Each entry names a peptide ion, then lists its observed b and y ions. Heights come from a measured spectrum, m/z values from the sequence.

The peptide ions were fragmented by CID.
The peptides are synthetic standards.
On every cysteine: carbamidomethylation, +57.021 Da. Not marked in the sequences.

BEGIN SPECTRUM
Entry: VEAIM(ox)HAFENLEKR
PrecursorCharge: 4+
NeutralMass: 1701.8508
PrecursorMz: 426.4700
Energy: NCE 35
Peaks
152.111/18 (y2²⁺)
175.119/28 (y1)
220.466/1 (y5³⁺)
229.118/809 (b2)
273.174/18 (y4²⁺)
300.155/64 (b3)
303.214/106 (y2)
312.503/11 (y7³⁺)
330.195/196 (y5²⁺)
336.182/9 (y8³⁺)
349.171/37 (b6²⁺)
384.689/76 (b7²⁺)
394.717/26 (y6²⁺)
413.239/28 (b4)
430.880/59 (y10³⁺)
432.257/50 (y3)
458.223/13 (b8²⁺)
468.251/510 (y7²⁺)
468.575/510 (y11³⁺)
492.254/10000 (y12³⁺)
503.769/136 (y8²⁺)
510.254/3 (b13³⁺)
522.745/51 (b9²⁺)
535.268/1793 (y13³⁺)
545.341/29 (y4)
572.299/160 (y9²⁺)
579.766/42 (b10²⁺)
645.817/367 (y10²⁺)
659.383/27 (y5)
700.829/8 (b12²⁺)
702.359/33 (y11²⁺)
737.877/9 (y12²⁺)
764.877/1 (b13²⁺)
788.426/6 (y6)
915.439/2 (b8)
935.495/7 (y7)
1006.532/1 (y8)
1044.482/2 (b9)
END SPECTRUM

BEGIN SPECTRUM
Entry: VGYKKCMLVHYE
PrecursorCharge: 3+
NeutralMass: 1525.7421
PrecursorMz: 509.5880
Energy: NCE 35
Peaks
148.060/110 (y1)
157.097/126 (b2)
274.129/30 (y4²⁺)
288.679/16 (b5²⁺)
311.124/2009 (y2)
320.160/147 (b3)
330.671/40 (y5²⁺)
368.694/355 (b6²⁺)
396.191/341 (y6²⁺)
434.214/392 (b7²⁺)
448.183/706 (y3)
448.255/706 (b4)
476.207/226 (y7²⁺)
490.756/705 (b8²⁺)
540.254/544 (y8²⁺)
540.291/544 (b9²⁺)
547.251/727 (y4)
576.350/276 (b5)
604.302/490 (y9²⁺)
608.820/7783 (b10²⁺)
660.335/833 (y5)
685.833/1892 (y10²⁺)
690.352/1367 (b11²⁺)
714.344/10000 (y11²⁺)
736.381/44 (b6)
791.376/469 (y6)
867.422/44 (b7)
951.406/199 (y7)
980.506/193 (b8)
1079.501/242 (y8)
1079.574/242 (b9)
END SPECTRUM

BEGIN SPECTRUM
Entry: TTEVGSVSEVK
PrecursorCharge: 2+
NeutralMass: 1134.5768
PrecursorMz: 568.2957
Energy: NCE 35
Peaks
203.103/1494 (b2)
246.181/585 (y2)
281.166/44 (y5²⁺)
332.145/2316 (b3)
353.193/77 (y7²⁺)
375.224/768 (y3)
431.214/3572 (b4)
462.256/2087 (y4)
467.248/1285 (y9²⁺)
488.235/643 (b5)
517.772/683 (y10²⁺)
561.324/988 (y5)
575.267/119 (b6)
648.356/1464 (y6)
674.336/862 (b7)
705.378/10000 (y7)
761.368/603 (b8)
804.446/5405 (y8)
890.410/543 (b9)
933.489/8281 (y9)
989.479/1216 (b10)
1034.536/62 (y10)
END SPECTRUM

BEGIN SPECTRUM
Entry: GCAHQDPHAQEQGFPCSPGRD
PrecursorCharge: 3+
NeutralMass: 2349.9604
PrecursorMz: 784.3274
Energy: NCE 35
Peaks
222.614/1 (y4²⁺)
266.130/17 (y5²⁺)
289.096/8 (b3)
290.146/8 (y2)
335.124/7 (b6²⁺)
346.145/9 (y6²⁺)
347.167/21 (y3)
394.671/55 (y7²⁺)
426.155/118 (b4)
444.220/250 (y4)
452.180/120 (b8²⁺)
468.206/21 (y8²⁺)
487.698/21 (b9²⁺)
531.252/145 (y5)
551.728/107 (b10²⁺)
554.214/91 (b5)
560.746/20 (y10²⁺)
616.249/119 (b11²⁺)
625.267/54 (y11²⁺)
669.241/4980 (b6)
680.278/276 (b12²⁺)
689.296/62 (y12²⁺)
691.283/160 (y6)
708.789/110 (b13²⁺)
724.815/137 (y13²⁺)
766.294/530 (b7)
788.336/210 (y7)
793.344/97 (y14²⁺)
830.850/17 (b15²⁺)
841.871/10000 (y15²⁺)
903.353/86 (b8)
910.865/92 (b16²⁺)
935.404/116 (y8)
954.381/95 (b17²⁺)
992.425/235 (y9)
1031.943/120 (y18²⁺)
1067.461/91 (y19²⁺)
1102.448/11 (b10)
1109.469/2 (b20²⁺)
1120.484/128 (y10)
1147.477/6 (y20²⁺)
1231.491/27 (b11)
1249.527/85 (y11)
1359.549/7 (b12)
1377.585/52 (y12)
1416.571/6 (b13)
1448.622/91 (y13)
1563.639/28 (b14)
END SPECTRUM

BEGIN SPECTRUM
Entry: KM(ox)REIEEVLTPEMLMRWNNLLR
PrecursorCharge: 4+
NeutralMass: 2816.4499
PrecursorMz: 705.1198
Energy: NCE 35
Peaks
201.147/43 (y3²⁺)
258.169/43 (y4²⁺)
268.474/70 (b6³⁺)
276.138/83 (b2)
281.144/48 (b4²⁺)
288.203/266 (y2)
311.488/58 (b7³⁺)
315.190/64 (y5²⁺)
324.523/61 (y7³⁺)
344.511/48 (b8³⁺)
368.203/42 (y8³⁺)
382.206/65 (b9³⁺)
401.287/165 (y3)
402.208/297 (b6²⁺)
408.230/67 (y6²⁺)
415.888/89 (b10³⁺)
432.239/141 (b3)
448.239/97 (b11³⁺)
449.578/96 (y10³⁺)
466.729/321 (b7²⁺)
486.280/203 (y7²⁺)
491.254/291 (b12³⁺)
492.592/111 (y11³⁺)
515.330/184 (y4)
516.263/1388 (b8²⁺)
524.943/1708 (y12³⁺)
551.801/349 (y8²⁺)
558.625/857 (y13³⁺)
561.281/496 (b4)
572.805/1429 (b9²⁺)
596.320/531 (y14³⁺)
608.343/620 (y9²⁺)
623.329/1970 (b10²⁺)
629.343/420 (y15³⁺)
629.373/420 (y5)
671.855/591 (b11²⁺)
672.357/591 (y16³⁺)
673.863/3315 (y10²⁺)
674.365/3315 (b5)
715.371/298 (y17³⁺)
730.369/459 (b17³⁺)
736.377/394 (b12²⁺)
738.384/1021 (y11²⁺)
753.066/201 (y18³⁺)
786.911/10000 (y12²⁺)
796.080/484 (y19³⁺)
803.408/394 (b6)
806.397/613 (b19³⁺)
815.452/960 (y6)
837.434/5566 (y13²⁺)
844.092/992 (b20³⁺)
858.439/630 (b14²⁺)
881.787/794 (b21³⁺)
893.976/4453 (y14²⁺)
897.126/2247 (y21³⁺)
932.451/362 (b7)
943.511/1212 (y15²⁺)
971.553/383 (y7)
1002.010/147 (b16²⁺)
1008.032/415 (y16²⁺)
1031.519/351 (b8)
1072.553/192 (y17²⁺)
1102.594/27 (y8)
1144.603/198 (b9)
1193.616/34 (y19²⁺)
1209.092/61 (b19²⁺)
1215.678/48 (y9)
1245.651/108 (b10)
1265.634/59 (b20²⁺)
1271.667/21 (y20²⁺)
1342.703/7 (b11)
1471.746/2 (b12)
1673.861/11 (y13)
END SPECTRUM

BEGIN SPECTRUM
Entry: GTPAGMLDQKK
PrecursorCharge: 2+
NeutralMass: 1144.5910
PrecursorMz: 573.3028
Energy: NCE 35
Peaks
256.129/13 (b3)
275.208/22 (y2)
316.192/3 (y5²⁺)
327.166/83 (b4)
384.188/36 (b5)
403.266/345 (y3)
410.223/78 (y7²⁺)
445.742/70 (y8²⁺)
494.268/10000 (y9²⁺)
500.250/29 (b10²⁺)
515.228/71 (b6)
518.293/209 (y4)
544.792/86 (y10²⁺)
628.312/32 (b7)
631.377/271 (y5)
743.339/191 (b8)
762.418/180 (y6)
819.439/718 (y7)
871.398/44 (b9)
890.476/235 (y8)
987.529/523 (y9)
999.493/108 (b10)
END SPECTRUM